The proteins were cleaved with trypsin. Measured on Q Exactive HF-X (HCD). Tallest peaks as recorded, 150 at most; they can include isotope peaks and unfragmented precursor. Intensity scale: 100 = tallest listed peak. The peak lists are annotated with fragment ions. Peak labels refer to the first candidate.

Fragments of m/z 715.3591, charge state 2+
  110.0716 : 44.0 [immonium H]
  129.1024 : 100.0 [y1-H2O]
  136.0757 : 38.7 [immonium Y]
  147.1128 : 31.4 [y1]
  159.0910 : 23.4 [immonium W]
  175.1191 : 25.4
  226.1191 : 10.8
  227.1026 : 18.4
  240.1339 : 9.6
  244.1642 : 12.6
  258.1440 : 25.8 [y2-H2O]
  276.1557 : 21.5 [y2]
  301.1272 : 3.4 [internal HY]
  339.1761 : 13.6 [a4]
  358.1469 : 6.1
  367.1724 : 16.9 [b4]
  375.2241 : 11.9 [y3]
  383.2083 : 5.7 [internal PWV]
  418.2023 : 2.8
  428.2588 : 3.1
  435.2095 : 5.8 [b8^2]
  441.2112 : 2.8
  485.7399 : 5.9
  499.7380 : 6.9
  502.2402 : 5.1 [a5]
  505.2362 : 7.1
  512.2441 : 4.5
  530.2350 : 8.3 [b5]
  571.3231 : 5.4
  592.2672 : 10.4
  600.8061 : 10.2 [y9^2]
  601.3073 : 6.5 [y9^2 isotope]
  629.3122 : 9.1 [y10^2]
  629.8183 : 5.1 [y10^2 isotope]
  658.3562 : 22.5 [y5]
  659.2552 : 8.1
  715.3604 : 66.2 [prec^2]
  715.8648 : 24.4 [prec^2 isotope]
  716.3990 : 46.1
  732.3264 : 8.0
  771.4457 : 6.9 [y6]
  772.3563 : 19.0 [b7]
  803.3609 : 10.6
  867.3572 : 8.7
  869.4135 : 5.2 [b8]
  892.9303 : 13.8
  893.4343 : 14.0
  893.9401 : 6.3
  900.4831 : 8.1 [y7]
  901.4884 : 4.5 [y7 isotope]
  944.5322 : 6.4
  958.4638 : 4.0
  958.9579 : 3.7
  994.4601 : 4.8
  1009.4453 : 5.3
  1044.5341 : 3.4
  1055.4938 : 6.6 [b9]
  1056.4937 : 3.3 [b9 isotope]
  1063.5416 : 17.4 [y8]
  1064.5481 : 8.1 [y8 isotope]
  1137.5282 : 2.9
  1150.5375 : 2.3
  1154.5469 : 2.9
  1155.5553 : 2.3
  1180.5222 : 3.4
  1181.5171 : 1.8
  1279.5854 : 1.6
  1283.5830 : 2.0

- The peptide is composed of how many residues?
  Residues: 12.

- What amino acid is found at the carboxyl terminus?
  K = lysine.

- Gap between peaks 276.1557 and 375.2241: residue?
  Measured gap 99.0684 versus residue mass 99.0684: a match to valine (V).

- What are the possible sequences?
  TAGHYELPWVEK [0.99]

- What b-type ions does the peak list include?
  b4, b5, b7, b8 and b9.

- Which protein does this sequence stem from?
  Replication factor C subunit 2 (Rfc2, Q9WUK4), residues 25 to 36.